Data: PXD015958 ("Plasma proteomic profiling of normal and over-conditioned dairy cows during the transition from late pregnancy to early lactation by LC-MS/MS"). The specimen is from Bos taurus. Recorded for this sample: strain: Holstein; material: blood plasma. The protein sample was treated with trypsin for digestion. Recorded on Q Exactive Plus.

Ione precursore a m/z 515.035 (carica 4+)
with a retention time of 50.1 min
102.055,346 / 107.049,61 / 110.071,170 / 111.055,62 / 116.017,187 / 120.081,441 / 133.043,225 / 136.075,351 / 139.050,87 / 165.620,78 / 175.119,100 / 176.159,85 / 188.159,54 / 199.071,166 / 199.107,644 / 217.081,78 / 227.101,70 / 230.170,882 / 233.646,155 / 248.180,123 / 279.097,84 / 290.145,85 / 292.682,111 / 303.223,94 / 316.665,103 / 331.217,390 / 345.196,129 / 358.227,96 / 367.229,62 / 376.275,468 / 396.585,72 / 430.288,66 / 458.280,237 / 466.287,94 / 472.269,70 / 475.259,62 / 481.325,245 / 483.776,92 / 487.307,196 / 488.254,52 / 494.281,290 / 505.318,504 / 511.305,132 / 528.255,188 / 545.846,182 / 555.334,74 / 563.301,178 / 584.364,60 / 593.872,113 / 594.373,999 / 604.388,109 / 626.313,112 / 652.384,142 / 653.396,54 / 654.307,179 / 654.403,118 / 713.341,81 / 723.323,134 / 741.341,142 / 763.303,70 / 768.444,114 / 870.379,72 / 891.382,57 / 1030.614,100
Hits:
#1 (tmt)-TYC(cam)SEPEK(tmt)VEK(tmt): 0.99
Calculated monoisotopic mass: 2056.1119 Da
Intensity explained: 61%
Bond coverage: 10 of 10
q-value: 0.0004
From protein: ferroxidase (CP, A0A3Q1NJB1)
Order not fixed by the main ion series: none
Ion assignments: 376.275 (y1) | 505.318 (y2) | 604.388 (y3) | 481.325 (y4++) | 545.846 (y5++) | 594.373 (y6++) | 396.585 (y6+++) | 331.217 (b1) | 494.281 (b2) | 654.307 (b3) | 741.341 (b4) | 870.379 (b5) | 487.307 (y2-H2O) | 303.223 (a1) | 466.287 (a2) | 626.313 (a3) | 199.071 (internal SE-H2O) | 199.107 (internal EP-CO) | 217.081 (internal SE) | 227.101 (internal EP) | 584.364 (internal PEK(tmt)) | 102.055 (E immonium) | 133.043 (C(cam) immonium) | 136.075 (Y immonium) | 230.170 (whole tag)